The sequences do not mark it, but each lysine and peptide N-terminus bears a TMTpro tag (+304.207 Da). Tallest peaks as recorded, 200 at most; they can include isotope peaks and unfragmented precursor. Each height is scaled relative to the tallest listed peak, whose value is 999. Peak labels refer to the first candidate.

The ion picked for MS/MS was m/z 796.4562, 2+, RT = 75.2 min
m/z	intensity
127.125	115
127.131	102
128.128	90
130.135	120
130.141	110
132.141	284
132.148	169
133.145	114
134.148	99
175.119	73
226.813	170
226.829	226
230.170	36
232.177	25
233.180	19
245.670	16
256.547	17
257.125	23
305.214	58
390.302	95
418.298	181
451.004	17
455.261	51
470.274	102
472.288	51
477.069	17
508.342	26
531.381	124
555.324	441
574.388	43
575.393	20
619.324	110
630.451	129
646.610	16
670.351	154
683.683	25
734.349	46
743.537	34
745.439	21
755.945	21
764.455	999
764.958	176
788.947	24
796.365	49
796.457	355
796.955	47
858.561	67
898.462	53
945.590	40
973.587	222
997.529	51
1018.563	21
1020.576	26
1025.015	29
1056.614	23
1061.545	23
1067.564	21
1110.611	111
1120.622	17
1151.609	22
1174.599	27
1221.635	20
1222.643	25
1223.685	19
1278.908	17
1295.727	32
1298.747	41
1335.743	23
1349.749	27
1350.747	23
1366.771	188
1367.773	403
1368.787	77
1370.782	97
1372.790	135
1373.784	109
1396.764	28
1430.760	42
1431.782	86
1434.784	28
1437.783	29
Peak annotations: {"175.12": "y1 +R", "472.29": "y4 +PSI", "619.32": "y5 +M(ox)", "734.35": "y6 +D", "418.30": "b1 +I", "531.38": "b2 +L", "630.45": "b3 +V", "743.54": "b4 +I", "858.56": "b5 +D", "973.59": "b6 +D", "1120.62": "b7 +M(ox)", "455.26": "y4-NH3", "555.32": "y5-CH4SO", "670.35": "y6-CH4SO", "898.46": "y8-CH4SO", "997.53": "y9-CH4SO", "1110.61": "y10-CH4SO", "390.30": "a1", "945.59": "a6", "764.46": "parent-CH4SO++", "796.46": "parent++", "305.21": "intact tag", "127.13": "reporter", "127.13": "reporter", "128.13": "reporter", "130.14": "reporter", "130.14": "reporter", "132.14": "reporter", "132.15": "reporter", "133.15": "reporter", "134.15": "reporter", "764.96": "parent-CH4SO++ 13C", "796.96": "parent++ 13C"}
ID: ILVIDDM(ox)PSIR - 0.99
Modifications: oxidation on M7
Elemental formula: C64[13C]7H123N15[15N]2O21S
Monoisotopic mass: 1590.8976 Da
Error: +0.2 ppm
Bonds covered: 8 of 10
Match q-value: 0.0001
Measured neutral mass: 1590.898 Da
Residues the ladder does not order: P8-I10

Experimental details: The sample material stems from Bdellovibrio bacteriovorus HD100. The sample: strain: HD100 and K-12 MG1655; material: cell pellet; genotype: wild type; medium: Ca/HEPES buffer. Enzyme: trypsin. Recorded on Orbitrap Fusion Lumos.